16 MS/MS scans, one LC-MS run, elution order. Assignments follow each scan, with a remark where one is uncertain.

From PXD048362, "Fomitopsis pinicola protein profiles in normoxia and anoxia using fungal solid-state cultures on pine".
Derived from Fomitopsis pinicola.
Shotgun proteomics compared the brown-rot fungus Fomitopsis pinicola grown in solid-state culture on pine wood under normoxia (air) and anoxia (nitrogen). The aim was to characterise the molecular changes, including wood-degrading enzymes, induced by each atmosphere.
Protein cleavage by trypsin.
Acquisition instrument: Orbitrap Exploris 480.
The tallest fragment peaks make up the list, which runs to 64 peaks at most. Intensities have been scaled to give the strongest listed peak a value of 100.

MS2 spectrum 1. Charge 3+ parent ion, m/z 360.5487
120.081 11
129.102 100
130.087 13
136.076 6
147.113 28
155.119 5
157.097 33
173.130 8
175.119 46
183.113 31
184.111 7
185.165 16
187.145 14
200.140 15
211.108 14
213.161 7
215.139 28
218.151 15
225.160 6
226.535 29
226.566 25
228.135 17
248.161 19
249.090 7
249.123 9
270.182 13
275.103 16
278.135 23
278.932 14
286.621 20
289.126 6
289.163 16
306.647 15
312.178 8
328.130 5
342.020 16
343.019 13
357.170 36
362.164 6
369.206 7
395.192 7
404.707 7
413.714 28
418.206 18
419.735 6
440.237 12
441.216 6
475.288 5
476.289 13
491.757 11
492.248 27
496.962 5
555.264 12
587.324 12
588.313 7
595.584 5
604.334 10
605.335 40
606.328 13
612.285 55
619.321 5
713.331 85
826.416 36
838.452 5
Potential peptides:
* KLGVEIQHR - 50%
Observed mass: 1078.624 Da
Identified fragments:
mz,ion
175.119,y1
225.160,b2-NH3
312.178,y2
419.735,y7^2
440.237,y3
838.452,y7
Probable second peptide in the scan: VGVLTGHENR, 3+, precursor 361.20. Ions: b2 157.097, y2 289.163, y3 418.206, y4 555.264, y5 612.285, y6 713.331, y7 826.416

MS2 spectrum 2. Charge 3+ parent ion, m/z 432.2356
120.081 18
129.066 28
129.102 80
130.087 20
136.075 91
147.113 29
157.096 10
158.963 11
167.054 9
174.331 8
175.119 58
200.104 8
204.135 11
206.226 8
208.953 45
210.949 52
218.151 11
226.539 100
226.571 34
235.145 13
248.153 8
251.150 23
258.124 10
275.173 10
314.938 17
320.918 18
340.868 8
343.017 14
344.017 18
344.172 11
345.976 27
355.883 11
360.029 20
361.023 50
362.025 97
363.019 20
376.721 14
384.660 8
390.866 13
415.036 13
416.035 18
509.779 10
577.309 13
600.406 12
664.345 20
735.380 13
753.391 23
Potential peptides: none found
Observed mass: 1293.685 Da

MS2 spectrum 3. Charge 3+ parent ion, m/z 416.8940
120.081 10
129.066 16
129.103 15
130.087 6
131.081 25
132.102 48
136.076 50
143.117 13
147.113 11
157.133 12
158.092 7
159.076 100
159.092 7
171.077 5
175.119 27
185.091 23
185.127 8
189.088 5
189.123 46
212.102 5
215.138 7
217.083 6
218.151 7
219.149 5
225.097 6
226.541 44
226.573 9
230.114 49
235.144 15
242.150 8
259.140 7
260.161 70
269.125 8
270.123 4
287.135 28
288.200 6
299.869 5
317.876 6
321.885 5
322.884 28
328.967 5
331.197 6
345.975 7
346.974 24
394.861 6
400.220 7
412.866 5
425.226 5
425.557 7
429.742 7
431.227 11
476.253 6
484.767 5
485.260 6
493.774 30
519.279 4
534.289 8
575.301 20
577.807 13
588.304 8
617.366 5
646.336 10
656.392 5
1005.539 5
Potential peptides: no reliable match
Observed mass: 1247.660 Da

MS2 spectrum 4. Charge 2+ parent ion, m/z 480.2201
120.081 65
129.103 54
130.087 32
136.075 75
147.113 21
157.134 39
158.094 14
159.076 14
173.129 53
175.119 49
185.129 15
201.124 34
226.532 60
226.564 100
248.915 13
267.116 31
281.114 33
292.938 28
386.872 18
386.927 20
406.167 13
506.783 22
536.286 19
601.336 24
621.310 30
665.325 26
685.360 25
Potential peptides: no peptide assigned
Observed mass: 958.426 Da

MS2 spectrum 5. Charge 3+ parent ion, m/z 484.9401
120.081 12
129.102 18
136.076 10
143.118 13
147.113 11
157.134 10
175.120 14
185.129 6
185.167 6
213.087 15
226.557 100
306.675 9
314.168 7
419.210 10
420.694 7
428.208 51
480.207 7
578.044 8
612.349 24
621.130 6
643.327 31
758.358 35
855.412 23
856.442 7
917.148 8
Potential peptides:
* LAEVSEIVPPDRK - 75%
Observed mass: 1451.798 Da
Identified fragments:
mz,ion
129.102,y1-H2O
147.113,y1
157.134,a2
185.129,b2
306.675,y5^2
314.168,b3
612.349,y5

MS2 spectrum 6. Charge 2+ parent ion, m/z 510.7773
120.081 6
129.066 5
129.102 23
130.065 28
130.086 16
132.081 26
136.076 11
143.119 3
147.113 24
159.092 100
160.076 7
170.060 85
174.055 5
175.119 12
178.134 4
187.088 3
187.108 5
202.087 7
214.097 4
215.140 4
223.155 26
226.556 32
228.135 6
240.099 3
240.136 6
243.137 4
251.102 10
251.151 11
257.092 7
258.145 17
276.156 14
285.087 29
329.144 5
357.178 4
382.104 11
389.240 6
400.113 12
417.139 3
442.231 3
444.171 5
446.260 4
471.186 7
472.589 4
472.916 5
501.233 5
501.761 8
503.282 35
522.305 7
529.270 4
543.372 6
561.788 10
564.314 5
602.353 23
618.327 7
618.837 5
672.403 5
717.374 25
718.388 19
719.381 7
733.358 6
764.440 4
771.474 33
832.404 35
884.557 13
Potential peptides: unknown
Observed mass: 1019.540 Da
A peptide near this m/z would explain some peaks: WDDVGGLEK, 2+, precursor 509.75. Ions: y1 147.113, y2 276.156, y3 389.240, b3 417.139, y4 446.260, y5 503.282, y6 602.353, y7 717.374, y8 832.404

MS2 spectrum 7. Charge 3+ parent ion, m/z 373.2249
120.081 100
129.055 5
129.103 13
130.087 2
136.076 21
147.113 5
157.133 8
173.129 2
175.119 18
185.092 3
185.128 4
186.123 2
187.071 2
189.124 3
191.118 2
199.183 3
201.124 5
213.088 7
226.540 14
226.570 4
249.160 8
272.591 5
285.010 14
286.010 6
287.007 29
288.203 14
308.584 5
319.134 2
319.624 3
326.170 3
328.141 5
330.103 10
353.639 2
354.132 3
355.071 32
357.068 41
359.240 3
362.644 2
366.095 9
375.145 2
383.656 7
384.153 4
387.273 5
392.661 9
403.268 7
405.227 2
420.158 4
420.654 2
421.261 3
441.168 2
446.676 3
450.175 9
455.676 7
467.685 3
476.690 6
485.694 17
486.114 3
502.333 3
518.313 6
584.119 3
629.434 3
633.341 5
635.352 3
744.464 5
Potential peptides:
* YLPDLIAGKK - 80%
Observed mass: 1116.653 Da
Identified fragments:
mz,ion
129.103,y1-H2O
130.087,y1-NH3
136.076,imm. Y
147.113,y1
249.160,a2
403.268,y4
421.261,y8^2
629.434,y6
744.464,y7

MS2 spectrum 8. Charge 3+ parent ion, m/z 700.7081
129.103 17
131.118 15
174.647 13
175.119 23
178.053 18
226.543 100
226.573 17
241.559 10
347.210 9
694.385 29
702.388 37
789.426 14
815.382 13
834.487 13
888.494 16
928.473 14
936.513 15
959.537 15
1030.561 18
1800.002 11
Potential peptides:
* LQTHQILSDQELYDKIR - 90%
Elemental formula: C92H150N26O30
Observed mass: 2099.102 Da
Identified fragments:
mz,ion
175.119,y1
694.385,y5
834.487,b7
936.513,y7

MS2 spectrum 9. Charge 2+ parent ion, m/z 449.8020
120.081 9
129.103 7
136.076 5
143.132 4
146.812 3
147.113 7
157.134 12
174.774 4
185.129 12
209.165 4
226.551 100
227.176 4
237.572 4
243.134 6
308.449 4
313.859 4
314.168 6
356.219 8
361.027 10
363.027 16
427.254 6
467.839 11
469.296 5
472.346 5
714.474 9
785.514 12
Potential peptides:
* IALELLVK - 80%
Observed mass: 897.589 Da
Identified fragments:
mz,ion
129.103,y1-H2O
147.113,y1
157.134,a2
185.129,b2
314.168,int. ALE
356.219,int. LEL
427.254,b4
472.346,y4
714.474,y6
785.514,y7

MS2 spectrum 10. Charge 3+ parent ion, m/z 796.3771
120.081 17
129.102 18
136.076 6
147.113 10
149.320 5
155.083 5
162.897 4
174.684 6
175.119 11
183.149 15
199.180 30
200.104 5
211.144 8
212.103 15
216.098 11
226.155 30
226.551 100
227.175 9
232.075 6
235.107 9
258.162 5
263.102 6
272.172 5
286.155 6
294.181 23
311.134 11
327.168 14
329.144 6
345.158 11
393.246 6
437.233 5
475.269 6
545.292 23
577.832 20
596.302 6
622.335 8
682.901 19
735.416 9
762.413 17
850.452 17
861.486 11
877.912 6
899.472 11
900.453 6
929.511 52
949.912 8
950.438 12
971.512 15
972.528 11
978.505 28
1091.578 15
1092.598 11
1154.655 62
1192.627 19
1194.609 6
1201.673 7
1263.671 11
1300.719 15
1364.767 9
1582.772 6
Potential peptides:
* LIDFGSATFEDEYHSNVVSTR - 90%
Elemental formula: C105H155N27O37
Observed mass: 2386.109 Da
Identified fragments:
mz,ion
120.081,imm. F
136.076,imm. Y
175.119,y1
199.180,a2
227.175,b2
272.172,y5-H2O^2
596.302,y10^2
762.413,y7
877.912,y15^2
899.472,y8
949.912,y17^2
Probable second peptide in the scan: EAQATLQDIFATQR, 2+, precursor 796.41. Ions: b3 329.144, y5 622.335, y6 735.416, y8 978.505, y11 1263.671

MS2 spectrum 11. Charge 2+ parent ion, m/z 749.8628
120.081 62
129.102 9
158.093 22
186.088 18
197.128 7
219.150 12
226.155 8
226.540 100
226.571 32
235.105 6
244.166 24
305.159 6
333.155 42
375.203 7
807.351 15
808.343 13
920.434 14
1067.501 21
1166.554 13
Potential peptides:
* NAFVFLSNC(+57.02)AMPK - 95%
Elemental formula: C67H103N17O18S2
Observed mass: 1497.711 Da
Identified fragments:
mz,ion
120.081,imm. F
129.102,y1-H2O
158.093,a2
186.088,b2
226.155,y2-H2O
244.166,y2
305.159,a3
333.155,b3
375.203,y3
807.351,y7
920.434,y8
1067.501,y9

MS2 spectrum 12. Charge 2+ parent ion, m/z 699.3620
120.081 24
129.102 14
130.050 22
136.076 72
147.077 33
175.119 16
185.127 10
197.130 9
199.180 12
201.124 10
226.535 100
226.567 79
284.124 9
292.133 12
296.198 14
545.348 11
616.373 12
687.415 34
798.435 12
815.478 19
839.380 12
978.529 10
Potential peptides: no peptide assigned
Observed mass: 1396.709 Da

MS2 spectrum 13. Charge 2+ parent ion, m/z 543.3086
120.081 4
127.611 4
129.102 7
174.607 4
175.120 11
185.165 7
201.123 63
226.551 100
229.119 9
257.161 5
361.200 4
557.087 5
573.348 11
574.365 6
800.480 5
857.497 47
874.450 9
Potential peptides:
* DIGGGIVLWR - 95%
Elemental formula: C50H80N14O13
Observed mass: 1084.603 Da
Identified fragments:
mz,ion
175.120,y1
201.123,a2
229.119,b2
361.200,y2
573.348,y4
800.480,y7
857.497,y8

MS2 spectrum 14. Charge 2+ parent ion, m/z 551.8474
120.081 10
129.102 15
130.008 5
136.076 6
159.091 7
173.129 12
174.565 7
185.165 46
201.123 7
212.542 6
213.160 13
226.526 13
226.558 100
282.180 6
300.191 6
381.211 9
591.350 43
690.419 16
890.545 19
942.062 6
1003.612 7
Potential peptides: unidentified
Observed mass: 1101.680 Da

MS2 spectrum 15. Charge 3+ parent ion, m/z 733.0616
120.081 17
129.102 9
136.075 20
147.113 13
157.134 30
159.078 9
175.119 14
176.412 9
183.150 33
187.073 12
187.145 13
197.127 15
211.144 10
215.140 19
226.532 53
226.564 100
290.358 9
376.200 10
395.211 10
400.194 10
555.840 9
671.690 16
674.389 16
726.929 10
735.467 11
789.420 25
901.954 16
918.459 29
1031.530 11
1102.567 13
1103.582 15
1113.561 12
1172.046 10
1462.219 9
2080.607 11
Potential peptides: unassigned
Observed mass: 2196.163 Da

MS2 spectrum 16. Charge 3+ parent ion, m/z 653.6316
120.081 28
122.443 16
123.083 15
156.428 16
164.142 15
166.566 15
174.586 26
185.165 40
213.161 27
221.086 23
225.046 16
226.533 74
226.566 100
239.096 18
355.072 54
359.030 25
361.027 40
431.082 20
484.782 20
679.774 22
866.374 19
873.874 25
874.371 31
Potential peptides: not identified
Observed mass: 1957.873 Da